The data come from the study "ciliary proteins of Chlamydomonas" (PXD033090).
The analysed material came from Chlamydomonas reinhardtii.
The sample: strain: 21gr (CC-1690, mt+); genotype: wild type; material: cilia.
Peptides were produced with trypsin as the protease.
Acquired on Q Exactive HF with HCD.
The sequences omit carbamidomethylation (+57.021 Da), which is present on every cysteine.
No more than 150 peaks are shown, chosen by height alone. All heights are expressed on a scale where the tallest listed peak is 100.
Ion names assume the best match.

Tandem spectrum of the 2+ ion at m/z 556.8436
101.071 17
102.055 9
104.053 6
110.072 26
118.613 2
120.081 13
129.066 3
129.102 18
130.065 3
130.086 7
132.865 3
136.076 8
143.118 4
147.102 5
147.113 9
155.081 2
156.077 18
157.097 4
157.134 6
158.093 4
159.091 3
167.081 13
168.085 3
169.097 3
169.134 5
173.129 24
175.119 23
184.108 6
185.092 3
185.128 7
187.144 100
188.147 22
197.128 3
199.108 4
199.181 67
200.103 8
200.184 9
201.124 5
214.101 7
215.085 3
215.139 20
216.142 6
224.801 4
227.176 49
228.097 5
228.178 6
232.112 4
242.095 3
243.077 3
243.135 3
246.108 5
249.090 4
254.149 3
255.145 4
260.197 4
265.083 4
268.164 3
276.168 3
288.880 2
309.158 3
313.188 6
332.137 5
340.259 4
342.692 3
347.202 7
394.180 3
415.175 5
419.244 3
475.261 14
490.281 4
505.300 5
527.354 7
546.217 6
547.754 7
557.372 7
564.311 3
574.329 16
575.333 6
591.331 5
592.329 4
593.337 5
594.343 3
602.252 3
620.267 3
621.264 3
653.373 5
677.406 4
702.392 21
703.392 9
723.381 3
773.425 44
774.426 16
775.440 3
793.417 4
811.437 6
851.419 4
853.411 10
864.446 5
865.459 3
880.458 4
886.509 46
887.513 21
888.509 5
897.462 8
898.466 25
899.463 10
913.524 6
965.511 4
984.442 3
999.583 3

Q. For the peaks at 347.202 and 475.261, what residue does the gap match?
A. Observed 128.059, residue mass 128.059, matched to glutamine (Q).

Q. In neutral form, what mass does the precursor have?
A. Neutral mass: 1111.673 Da; formula: (m/z − 1.00728) × 2.

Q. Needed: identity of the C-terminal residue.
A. R = arginine.

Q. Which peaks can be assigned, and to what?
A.
a2: 199.181
b2: 227.176
y8: 886.509
y7: 773.425
y1: 175.119
y6: 702.392
y8 isotope: 887.513
imm Q: 101.071
y5: 574.329
y7 isotope: 774.426
y4: 475.261
y6 isotope: 703.392
a2 isotope: 200.184
y3: 347.202
b2 isotope: 228.178
int LAQ: 313.188
y5 isotope: 575.333
y8 2nd isotope: 888.509
b3: 340.259
y1-NH3: 158.093
y6-H2O 2+: 342.692
y2: 276.168
y9: 999.583

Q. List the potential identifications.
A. LLLAQVQATR
How sure: secure